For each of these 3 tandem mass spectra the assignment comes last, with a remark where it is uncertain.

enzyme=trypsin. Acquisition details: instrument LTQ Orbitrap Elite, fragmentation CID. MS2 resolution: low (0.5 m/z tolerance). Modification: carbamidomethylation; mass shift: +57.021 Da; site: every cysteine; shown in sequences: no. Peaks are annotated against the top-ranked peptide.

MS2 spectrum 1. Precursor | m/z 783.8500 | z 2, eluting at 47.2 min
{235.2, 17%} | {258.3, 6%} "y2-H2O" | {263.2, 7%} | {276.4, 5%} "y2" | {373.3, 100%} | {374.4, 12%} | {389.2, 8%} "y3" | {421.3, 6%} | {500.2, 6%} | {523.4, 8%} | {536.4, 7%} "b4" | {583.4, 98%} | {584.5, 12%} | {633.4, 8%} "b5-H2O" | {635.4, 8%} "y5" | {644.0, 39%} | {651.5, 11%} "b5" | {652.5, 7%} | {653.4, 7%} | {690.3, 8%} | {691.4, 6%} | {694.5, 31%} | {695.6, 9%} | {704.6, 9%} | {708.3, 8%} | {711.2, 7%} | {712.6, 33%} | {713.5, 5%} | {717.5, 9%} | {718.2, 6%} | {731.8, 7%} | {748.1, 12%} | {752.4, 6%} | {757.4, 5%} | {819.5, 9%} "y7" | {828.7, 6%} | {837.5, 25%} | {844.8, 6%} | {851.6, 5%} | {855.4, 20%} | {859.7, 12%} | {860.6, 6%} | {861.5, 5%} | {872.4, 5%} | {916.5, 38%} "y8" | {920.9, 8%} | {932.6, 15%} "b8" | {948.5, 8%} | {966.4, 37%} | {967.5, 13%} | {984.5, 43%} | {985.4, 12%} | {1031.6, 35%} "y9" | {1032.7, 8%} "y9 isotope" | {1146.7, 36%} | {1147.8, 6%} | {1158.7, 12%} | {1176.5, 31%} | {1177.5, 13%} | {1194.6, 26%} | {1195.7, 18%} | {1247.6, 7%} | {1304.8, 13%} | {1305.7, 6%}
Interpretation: (ac)-M(ox)SMQDPIADMLTR
How sure: 50%
Not ruled out: (ac)-MSM(ox)QDPIADMLTR (prob. 30%); (ac)-MSMQDPIADM(ox)LTR (prob. 10%)

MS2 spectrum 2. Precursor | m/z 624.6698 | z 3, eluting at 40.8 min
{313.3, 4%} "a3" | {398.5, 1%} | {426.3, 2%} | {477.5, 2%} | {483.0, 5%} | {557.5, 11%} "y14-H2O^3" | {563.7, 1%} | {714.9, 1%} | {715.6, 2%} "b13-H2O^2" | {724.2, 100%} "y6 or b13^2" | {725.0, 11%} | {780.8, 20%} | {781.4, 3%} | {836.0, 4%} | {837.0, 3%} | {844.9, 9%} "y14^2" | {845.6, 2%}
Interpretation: ALRYFATMPPLDAHLR
How sure: 60%

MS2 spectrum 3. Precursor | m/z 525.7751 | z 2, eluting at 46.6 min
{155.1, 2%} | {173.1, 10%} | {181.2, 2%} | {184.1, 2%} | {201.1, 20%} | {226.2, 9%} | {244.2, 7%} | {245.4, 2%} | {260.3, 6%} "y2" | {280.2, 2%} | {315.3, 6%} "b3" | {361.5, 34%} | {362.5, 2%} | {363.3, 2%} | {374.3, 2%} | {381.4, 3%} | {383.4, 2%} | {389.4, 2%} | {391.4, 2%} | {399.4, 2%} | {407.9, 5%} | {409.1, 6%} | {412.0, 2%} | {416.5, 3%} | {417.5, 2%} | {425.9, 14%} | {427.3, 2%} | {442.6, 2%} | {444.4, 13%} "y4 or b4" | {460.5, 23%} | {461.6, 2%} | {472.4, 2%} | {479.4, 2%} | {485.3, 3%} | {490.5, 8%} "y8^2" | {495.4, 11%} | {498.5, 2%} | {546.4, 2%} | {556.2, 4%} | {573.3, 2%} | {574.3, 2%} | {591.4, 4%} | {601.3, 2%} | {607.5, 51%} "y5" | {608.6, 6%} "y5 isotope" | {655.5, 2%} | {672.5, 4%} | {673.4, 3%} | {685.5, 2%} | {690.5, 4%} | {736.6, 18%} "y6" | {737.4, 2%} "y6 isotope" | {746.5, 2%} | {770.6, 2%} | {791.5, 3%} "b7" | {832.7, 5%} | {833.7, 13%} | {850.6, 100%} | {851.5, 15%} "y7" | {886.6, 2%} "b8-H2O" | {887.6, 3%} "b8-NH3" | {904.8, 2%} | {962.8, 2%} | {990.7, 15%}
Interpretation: AQDEYALIK
How sure: 90%
Formula: C47H75N11O16 | Precursor mass error: -3.5 ppm | Explained intensity: 27%